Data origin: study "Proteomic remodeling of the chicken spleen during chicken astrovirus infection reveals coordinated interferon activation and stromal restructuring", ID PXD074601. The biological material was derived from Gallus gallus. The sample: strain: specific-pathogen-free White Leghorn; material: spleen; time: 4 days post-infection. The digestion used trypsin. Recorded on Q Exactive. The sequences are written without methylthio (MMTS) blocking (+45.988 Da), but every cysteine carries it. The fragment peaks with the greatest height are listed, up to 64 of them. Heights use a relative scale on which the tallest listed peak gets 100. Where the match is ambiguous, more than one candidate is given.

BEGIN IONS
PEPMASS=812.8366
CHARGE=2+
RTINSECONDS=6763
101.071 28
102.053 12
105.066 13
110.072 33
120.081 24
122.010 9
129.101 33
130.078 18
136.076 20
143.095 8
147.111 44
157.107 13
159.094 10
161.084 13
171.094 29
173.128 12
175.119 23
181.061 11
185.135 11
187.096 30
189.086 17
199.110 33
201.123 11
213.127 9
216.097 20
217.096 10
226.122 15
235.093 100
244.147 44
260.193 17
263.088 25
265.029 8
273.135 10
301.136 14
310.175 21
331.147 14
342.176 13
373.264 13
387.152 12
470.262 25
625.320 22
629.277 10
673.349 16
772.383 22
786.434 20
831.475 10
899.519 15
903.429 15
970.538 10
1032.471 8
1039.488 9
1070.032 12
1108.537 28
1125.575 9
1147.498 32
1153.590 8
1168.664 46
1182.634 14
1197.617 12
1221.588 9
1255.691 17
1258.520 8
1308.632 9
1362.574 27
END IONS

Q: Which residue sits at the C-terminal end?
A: Lysine, i.e. K.

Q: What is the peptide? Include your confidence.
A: CISQDEMFSDIYK
Match confidence: near certain, 99%

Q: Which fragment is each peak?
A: y1 = 147.111 | y2 = 310.175 | y5 = 625.320 | y6 = 772.383 | y7 = 903.429 | y8 = 1032.471 | y9 = 1147.498 | y11 = 1362.574 | b2 = 263.088 | y1-H2O = 129.101 | y10-NH3 = 1258.520 | y10-H2O^2 = 629.277 | a1 = 122.010 | a2 = 235.093 | imm. Q = 101.071 | imm. F = 120.081 | imm. Y = 136.076

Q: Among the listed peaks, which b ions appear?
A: b2.

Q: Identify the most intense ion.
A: For m/z 235.093, the assignment is a2: the first 2 residues (CI), charge 1+, minus CO.

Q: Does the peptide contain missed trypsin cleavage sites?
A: It has none.